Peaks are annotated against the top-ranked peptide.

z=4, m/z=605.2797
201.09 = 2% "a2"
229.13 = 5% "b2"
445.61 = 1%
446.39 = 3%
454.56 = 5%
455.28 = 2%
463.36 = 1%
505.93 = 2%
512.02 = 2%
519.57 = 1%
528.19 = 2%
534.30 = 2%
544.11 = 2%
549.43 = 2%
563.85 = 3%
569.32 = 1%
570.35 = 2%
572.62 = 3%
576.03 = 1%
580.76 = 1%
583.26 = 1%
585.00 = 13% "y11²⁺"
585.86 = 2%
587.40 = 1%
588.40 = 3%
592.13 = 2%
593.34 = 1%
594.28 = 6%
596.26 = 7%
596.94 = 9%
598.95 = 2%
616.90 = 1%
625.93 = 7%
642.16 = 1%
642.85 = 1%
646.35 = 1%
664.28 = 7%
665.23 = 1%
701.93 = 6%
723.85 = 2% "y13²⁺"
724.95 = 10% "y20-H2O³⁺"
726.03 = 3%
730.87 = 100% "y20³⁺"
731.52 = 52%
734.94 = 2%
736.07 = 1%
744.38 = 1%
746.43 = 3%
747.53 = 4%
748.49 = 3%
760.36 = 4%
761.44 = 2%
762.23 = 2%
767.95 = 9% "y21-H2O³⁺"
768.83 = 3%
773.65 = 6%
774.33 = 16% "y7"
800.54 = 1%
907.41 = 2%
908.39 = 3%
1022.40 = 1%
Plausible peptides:
1. VESLDGENKYDAGEHGLQEAEK, probability 0.99
Modifications: none
Elemental formula: C101H156N28O41
Theoretical neutral mass: 2417.0983 Da
Mass error: -3.5 ppm
Bonds covered: 4 of 21

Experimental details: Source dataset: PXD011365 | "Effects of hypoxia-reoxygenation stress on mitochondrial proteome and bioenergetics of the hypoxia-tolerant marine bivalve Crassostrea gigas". Organism: Magallana gigas. Sample conditions: material: gill mitochondria; extract: phosphoprotein-enriched mitochondrial proteins. Digestion: trypsin. The fragment scans are low resolution (about ±0.5 m/z).